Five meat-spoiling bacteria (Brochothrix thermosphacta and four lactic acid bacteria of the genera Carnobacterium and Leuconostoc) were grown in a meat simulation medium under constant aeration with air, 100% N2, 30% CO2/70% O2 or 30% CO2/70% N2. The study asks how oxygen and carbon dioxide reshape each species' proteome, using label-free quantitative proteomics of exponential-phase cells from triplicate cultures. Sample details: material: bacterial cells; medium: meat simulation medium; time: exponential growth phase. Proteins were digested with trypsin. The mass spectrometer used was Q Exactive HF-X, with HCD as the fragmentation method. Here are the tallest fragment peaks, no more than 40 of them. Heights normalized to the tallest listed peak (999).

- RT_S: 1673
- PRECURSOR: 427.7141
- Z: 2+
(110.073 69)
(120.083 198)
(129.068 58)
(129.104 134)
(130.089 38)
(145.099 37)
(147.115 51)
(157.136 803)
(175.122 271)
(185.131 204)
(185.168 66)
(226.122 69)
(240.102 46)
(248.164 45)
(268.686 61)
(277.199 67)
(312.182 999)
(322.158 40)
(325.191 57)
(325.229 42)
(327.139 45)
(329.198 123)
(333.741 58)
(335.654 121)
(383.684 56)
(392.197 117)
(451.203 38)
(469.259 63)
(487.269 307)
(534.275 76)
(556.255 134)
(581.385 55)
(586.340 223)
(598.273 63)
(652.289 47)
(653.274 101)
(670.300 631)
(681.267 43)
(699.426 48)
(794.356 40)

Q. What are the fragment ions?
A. imm. H (110.073), a2 (157.136), y1 (175.122), b2 (185.131), y2 (312.182), y5-17(2+) (327.139), y5(2+) (335.654), y6-17(2+) (383.684), y6(2+) (392.197), y4 (556.255), y5-18 (652.289), y5-17 (653.274), y5 (670.300)

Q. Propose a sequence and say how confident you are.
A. ALNEDHR
Certainty: very strong

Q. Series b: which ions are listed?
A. b2.

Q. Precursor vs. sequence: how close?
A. Using the theoretical m/z of 427.7094, one obtains an error of +11.0 ppm.